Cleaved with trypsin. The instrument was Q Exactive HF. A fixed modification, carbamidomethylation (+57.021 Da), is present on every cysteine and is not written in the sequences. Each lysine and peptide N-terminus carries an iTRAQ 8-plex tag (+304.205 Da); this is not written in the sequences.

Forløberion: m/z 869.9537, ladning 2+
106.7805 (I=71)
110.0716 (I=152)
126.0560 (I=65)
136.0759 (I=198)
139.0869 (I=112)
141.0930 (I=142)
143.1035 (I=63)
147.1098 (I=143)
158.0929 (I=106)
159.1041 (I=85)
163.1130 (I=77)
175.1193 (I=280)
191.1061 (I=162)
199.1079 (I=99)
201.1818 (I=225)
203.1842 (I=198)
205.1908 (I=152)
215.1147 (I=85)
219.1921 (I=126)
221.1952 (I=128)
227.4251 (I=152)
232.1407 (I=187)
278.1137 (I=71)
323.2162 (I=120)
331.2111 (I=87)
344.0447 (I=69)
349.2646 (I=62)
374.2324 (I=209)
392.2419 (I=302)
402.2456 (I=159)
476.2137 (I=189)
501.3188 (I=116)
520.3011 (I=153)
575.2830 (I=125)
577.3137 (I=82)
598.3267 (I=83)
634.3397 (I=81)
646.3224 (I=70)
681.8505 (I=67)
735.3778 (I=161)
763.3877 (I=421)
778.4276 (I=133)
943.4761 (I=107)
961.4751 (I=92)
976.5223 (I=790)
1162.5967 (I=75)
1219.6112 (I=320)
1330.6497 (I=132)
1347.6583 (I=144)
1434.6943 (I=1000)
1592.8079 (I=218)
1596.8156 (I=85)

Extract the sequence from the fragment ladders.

A precursor at m/z 869.9537 with charge 2+ means a neutral mass of 1737.893 Da.

y ladder, starting at 19.018 for water plus a proton, read from the C-terminus:
y1 175.1193: +156.1015 = R
y2 232.1407: +57.0214 = G
y3 331.2111: +99.0704 = V
y4 402.2456: +71.0345 = A
y5 501.3188: +99.0732 = V
y7 778.4276: +277.1088 = a gap that may be N + Y (this step gives no order)
y9 976.5223: +198.0947 = a gap that may be P + T (this step gives no order)
y 1162.5967: +186.0744 = a gap that may be W, or A + D, or E + G (this step gives no order)
y 1219.6112: +57.0145 = G
y 1347.6583: +128.0471 = Q
Taking the last y ion from MH+ leaves 391.24 = S with the terminal +304.21

Series: b; read from: N-terminus; start: a proton (1.007):
b1 392.2419: +391.2346 = S with the terminal +304.21
b2 520.3011: +128.0592 = Q
b3 577.3137: +57.0126 = G
b4 634.3397: +57.0260 = G
b5 763.3877: +129.0480 = E
b7 961.4751: +198.0874 = a gap that may be P + T (this step gives no order)

Together the steps give SQGGE{198.0874}{277.1088}VAVGR, with each open stretch written as its mass.

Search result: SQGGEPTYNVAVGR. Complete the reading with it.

198.0874 Da is PT, whose residues add up to 198.100.
277.1088 Da is YN, whose residues add up to 277.106.
The peptide's calculated mass is 1737.895 Da.

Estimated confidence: very strong
Ions assigned: imm Y = 136.0759, y1-NH3+ = 158.0929, y1+ = 175.1193, internal-PT = 199.1079, y2-NH3+ = 215.1147, y2+ = 232.1407, internal-YN = 278.1137, y3+ = 331.2111, b1+ = 392.2419, y4+ = 402.2456, internal-PTYN = 476.2137, y5+ = 501.3188, b2+ = 520.3011, internal-PTYNV = 575.2830, b3+ = 577.3137, y6-NH3+ = 598.3267, b4+ = 634.3397, internal-PTYNVA = 646.3224, b5+ = 763.3877, y7+ = 778.4276, b7-H2O+ = 943.4761, b7+ = 961.4751, y9+ = 976.5223, y11+ = 1162.5967, y12+ = 1219.6112, y13-NH3+ = 1330.6497, y13+ = 1347.6583